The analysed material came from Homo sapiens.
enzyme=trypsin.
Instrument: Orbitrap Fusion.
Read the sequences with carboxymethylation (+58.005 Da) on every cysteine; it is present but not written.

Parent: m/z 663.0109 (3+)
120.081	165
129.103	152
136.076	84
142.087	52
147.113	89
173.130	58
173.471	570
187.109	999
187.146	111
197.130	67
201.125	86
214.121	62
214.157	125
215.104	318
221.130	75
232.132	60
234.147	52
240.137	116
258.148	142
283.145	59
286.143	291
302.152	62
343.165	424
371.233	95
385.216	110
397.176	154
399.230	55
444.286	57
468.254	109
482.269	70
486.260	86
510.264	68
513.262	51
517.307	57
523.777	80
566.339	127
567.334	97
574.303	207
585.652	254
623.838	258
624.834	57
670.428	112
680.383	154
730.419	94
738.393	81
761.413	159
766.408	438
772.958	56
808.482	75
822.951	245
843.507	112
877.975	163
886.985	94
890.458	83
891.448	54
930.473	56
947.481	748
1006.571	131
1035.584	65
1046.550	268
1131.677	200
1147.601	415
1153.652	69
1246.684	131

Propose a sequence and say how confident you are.
DVQIGDIVTVGECRPLSK, 99%

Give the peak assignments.
129.103 y1-H2O | 147.113 y1 | 187.109 a2 | 215.104 b2 | 234.147 y2 | 240.137 internal TVG-H2O | 258.148 internal TVG | 286.143 internal IGD | 343.165 b3 | 385.216 internal GDIV | 399.230 internal IGDI | 444.286 y4 | 523.777 y9 2+ | 574.303 y10 2+ | 623.838 y11 2+ | 680.383 y12 2+ | 761.413 y6 | 766.408 y14 2+ | 822.951 y15 2+ | 877.975 y16-H2O 2+ | 886.985 y16 2+ | 890.458 y7 | 947.481 y8 | 1046.550 y9 | 1147.601 y10 | 1246.684 y11

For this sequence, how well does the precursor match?
Computed m/z 663.0103, giving +0.8 ppm error.

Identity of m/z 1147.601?
mz=1147.601; ion=y10; description=the last 10 residues (TVGECRPLSK), charge 1+